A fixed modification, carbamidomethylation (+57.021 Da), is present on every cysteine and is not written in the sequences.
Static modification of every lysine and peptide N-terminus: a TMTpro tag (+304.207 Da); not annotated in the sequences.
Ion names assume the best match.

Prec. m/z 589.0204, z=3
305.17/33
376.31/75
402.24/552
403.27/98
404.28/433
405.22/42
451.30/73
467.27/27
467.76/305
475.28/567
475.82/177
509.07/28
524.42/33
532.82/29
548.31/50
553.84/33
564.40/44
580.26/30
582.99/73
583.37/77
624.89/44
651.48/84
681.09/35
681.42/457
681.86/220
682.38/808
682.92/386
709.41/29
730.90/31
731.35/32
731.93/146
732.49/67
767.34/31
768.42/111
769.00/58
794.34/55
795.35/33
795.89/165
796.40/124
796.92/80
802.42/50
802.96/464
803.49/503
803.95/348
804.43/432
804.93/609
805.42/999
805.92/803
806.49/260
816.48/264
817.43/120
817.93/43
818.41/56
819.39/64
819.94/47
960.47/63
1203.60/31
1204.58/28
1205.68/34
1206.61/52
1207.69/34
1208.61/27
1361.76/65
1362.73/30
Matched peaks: 402.24 [y3 +VQR]; 475.28 [y5^2 +KD]; 532.82 [y6^2 +D]; 1361.76 [y9 +PLS]; 681.42 [y9^2]; 404.28 [b1 +V]; 816.48 [b5]; 624.89 [b6^2 +K]; 682.38 [b7^2 +D]; 731.93 [b8^2 +V]; 795.89 [b9^2 +Q]; 376.31 [a1]; 403.27 [y3+i]; 405.22 [b1+i]; 817.43 [b5+i]; 1362.73 [y9+i]
First choice: VPLSDKDVQR
Estimated confidence: 0.99
Modified residues: only the fixed ones | Chemical formula: C65[13C]14H135N17[15N]4O23 | Calculated monoisotopic mass: 1764.0391 Da | Backbone bonds with an ion: 7 of 9 | From protein: Uncharacterized protein (KY5_6407c, A0A291QJ05) | Protein positions: 116-125 | Species: Streptomyces formicae | Precursor neutral mass: 1764.039 Da | Order not fixed by the main ion series: P2-S4

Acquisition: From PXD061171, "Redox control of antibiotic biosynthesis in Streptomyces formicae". Derived from Streptomyces formicae. Enzyme used for proteolysis: trypsin. Fragmentation: CID; instrument: Orbitrap Eclipse. Fragment m/z values are accurate only to about 0.5.